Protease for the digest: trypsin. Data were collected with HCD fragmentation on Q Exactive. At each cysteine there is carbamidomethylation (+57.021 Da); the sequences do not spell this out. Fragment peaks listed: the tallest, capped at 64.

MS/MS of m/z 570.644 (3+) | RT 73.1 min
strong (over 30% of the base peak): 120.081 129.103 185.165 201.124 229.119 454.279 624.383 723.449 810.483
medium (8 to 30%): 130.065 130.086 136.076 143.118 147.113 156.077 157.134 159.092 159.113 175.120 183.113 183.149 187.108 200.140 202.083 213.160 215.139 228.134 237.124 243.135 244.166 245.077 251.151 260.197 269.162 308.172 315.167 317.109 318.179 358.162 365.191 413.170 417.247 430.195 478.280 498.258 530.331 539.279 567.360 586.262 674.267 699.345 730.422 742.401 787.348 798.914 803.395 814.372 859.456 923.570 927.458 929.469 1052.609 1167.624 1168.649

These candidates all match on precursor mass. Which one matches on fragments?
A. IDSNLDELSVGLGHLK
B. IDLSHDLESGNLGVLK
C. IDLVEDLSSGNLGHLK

It's A: IDSNLDELSVGLGHLK. Matched b and y ion counts: 14 for A, 4 for B and 6 for C.

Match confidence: confident
Annotated peaks:
y1	147.113
y2	260.197
y4	454.279
y5	567.360
y6	624.383
y7	723.449
y8	810.483
y9	923.570
y10	1052.609
y11	1167.624
y15(2+)	798.914
b2	229.119
b4	430.195
b7	787.348
y1-H2O	129.103
y1-NH3	130.086
b4-NH3	413.170
a2	201.124
SV-CO internal	159.113
SV internal	187.108
NL-CO internal	200.140
SN internal	202.083
EL-CO internal	215.139
NL internal	228.134
EL internal	243.135
DE internal	245.077
HL internal	251.151
LGH internal	308.172
SNL internal	315.167
DSN internal	317.109
LDE internal	358.162
GLGH internal	365.191